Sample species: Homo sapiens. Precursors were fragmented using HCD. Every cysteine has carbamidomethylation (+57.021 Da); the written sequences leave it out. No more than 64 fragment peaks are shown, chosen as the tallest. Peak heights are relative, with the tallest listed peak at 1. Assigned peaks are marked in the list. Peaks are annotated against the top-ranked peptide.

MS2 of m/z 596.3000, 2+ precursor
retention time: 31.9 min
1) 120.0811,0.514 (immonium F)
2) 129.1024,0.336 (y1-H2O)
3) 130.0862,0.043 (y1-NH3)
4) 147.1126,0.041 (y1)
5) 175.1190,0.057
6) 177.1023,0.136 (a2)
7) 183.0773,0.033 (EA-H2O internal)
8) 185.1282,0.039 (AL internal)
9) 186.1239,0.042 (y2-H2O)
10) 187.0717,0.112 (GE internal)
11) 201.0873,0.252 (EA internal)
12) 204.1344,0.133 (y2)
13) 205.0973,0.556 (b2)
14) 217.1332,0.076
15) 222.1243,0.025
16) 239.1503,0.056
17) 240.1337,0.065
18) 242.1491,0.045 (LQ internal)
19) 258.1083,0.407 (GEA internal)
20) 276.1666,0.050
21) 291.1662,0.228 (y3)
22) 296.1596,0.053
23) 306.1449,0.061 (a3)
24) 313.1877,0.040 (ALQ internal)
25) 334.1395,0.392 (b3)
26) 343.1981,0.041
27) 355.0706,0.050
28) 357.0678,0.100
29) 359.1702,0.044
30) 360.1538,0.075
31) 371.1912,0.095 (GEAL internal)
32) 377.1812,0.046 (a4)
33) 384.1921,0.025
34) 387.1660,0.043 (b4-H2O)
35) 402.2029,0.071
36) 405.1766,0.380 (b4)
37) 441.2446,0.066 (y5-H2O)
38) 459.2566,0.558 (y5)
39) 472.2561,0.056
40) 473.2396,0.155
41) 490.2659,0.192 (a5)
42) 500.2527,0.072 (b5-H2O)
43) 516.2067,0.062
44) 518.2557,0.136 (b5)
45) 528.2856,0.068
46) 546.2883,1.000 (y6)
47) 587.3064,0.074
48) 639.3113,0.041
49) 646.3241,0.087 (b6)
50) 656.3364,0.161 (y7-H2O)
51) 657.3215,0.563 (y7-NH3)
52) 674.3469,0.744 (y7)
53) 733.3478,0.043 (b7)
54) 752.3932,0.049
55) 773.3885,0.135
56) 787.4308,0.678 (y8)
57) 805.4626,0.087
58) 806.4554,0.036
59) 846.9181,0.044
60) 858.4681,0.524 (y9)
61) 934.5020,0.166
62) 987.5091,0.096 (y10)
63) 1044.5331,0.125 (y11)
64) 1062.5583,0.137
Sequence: FGEALQSPASGK
Reliability: high
Alternatives: -
Modified residues: none
Mass error: -6.5 ppm
Share of listed intensity explained: 83%
Protein: Outer dynein arm-docking complex subunit 4 (ODAD4, Q96NG3)
Residues: 555-566
Protein's organism: Homo sapiens
Precursor neutral mass: 1190.585 Da